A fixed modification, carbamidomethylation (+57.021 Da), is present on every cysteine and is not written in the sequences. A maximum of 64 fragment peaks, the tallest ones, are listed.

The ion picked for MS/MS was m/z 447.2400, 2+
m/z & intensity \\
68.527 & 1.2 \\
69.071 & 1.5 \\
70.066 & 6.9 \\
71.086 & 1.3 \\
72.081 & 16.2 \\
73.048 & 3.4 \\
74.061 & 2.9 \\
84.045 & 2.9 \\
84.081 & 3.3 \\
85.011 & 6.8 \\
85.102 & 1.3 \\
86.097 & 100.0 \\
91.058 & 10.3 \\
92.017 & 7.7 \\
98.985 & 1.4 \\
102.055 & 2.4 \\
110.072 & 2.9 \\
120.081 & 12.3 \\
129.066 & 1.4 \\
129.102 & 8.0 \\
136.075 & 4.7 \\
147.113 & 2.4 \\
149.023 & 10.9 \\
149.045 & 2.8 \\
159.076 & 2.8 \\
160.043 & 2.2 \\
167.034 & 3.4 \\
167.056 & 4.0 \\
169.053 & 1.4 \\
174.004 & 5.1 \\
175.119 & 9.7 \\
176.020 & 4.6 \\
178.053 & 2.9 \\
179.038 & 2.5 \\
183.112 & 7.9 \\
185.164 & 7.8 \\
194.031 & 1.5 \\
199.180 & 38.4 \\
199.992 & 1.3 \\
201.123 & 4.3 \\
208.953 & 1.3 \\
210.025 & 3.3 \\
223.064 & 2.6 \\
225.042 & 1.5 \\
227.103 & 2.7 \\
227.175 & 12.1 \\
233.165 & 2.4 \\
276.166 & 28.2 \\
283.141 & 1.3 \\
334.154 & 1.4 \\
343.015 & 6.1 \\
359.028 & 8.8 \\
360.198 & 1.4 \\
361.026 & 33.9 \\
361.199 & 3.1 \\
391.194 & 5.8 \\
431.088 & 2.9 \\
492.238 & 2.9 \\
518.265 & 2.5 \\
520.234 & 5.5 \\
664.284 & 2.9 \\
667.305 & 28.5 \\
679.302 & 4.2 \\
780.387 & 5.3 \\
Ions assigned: 175.12 [y1], 276.17 [y2], 391.19 [y3], 520.23 [y4], 667.31 [y5], 334.15 [y5++], 780.39 [y6], 227.18 [b2], 199.18 [a2], 74.06 [imm T], 84.05 [imm E-H2O], 86.10 [imm L/I], 102.06 [imm E], 120.08 [imm F]
Top hit: ILFEDTR
Estimated confidence: near certain
Other possibilities: nothing close
PTMs: none
Cleavages seen: 6 of 6
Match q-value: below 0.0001
Species: Pseudomonas aeruginosa
Observed mass: 892.465 Da
Order taken from the database: none

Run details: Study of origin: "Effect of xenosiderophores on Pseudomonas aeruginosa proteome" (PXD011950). Derived from Pseudomonas aeruginosa PAO1. Experimental condition: strain: PAO1; material: cell lysate; medium: iron-starvation medium. Digest: trypsin. Spectra from Q Exactive.